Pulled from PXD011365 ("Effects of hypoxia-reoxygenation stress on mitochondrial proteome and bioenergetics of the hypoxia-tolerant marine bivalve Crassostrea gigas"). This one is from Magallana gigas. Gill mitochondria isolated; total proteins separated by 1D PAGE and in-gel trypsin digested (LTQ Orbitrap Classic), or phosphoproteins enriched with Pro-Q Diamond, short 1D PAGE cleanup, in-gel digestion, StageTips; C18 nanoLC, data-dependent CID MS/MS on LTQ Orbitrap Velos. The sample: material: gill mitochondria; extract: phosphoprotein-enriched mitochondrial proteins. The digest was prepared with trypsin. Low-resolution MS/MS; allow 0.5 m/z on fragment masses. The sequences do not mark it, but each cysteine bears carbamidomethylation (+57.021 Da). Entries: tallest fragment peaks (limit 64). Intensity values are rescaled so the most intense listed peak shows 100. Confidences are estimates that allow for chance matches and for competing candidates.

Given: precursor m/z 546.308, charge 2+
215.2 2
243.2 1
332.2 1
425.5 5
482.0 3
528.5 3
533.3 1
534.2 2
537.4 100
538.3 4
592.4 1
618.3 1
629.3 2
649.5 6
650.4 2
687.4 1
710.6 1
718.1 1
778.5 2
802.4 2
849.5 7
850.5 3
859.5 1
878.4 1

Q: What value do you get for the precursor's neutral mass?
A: 1090.601 Da; that is (m/z − 1.00728) times 2.

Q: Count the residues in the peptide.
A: A total of 10 residues.

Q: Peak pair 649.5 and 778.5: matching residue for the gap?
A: gap=129.0; residue=glutamate (E); residue mass=129.0

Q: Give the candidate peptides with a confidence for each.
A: EIAEGFLGKK
Posterior probability: 99%

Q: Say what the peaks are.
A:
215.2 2 a2
243.2 1 b2
332.2 1 y3
425.5 5 y8^2
482.0 3 ?
528.5 3 ?
533.3 1 ?
534.2 2 ?
537.4 100 precursor-H2O^2
538.3 4 ?
592.4 1 ?
618.3 1 ?
629.3 2 b6-H2O
649.5 6 y6
650.4 2 y6 iso1
687.4 1 ?
710.6 1 ?
718.1 1 ?
778.5 2 y7
802.4 2 ?
849.5 7 y8
850.5 3 y8 iso1
859.5 1 ?
878.4 1 ?

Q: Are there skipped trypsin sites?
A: 1 in total, after K9.

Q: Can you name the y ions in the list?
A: y3, y6, y7 and y8.

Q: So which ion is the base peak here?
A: mz=537.4; ion=precursor-H2O^2; description=the whole peptide after loss of water

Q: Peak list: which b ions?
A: b2.